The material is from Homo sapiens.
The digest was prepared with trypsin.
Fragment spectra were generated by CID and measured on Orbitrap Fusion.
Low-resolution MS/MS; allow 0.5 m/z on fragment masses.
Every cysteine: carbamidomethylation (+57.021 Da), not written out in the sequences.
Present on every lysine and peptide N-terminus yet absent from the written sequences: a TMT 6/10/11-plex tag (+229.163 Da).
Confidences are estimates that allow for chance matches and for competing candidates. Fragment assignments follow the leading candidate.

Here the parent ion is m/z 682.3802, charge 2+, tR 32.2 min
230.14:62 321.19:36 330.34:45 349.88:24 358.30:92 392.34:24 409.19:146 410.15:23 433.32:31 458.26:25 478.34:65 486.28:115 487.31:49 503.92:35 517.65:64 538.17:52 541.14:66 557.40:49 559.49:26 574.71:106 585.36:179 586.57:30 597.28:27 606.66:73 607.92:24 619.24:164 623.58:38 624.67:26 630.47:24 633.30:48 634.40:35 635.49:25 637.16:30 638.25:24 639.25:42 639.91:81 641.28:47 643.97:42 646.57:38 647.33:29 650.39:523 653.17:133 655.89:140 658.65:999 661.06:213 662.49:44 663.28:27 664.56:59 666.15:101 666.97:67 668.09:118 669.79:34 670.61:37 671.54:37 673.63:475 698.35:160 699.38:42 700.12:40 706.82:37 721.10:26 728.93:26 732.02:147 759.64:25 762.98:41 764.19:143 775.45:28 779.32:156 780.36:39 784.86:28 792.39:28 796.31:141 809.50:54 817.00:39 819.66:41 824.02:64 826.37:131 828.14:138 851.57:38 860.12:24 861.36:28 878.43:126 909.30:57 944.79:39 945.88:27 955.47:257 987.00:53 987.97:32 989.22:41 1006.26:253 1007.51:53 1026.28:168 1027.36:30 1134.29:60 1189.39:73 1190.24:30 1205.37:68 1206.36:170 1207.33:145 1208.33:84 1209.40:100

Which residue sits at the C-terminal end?
Arginine [R].

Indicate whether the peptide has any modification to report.
No modifications to list.

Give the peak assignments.
409.19 y3 +AYR, 538.17 y4 +E, 666.15 y5 +Q, 779.32 y6 +L, 878.43 y7 +V, 1006.26 y8 +Q, 358.30 b1 +Q, 486.28 b2 +Q, 585.36 b3 +V, 698.35 b4 +L, 826.37 b5 +Q, 955.47 b6 +E, 1026.28 b7 +A, 321.19 y2-NH3, 861.36 y7-NH3, 809.50 b5-NH3, 458.26 a2, 557.40 a3, 673.63 parent-H2O^2, 410.15 y3 13C, 487.31 b2 13C, 699.38 b4 13C, 780.36 y6 13C, 1027.36 b7 13C

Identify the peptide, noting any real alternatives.
1) QQVLQEAYR (firm)

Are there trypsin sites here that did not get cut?
Zero.

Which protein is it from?
Arsenite methyltransferase (AS3MT, Q9HBK9), residues 165 to 173.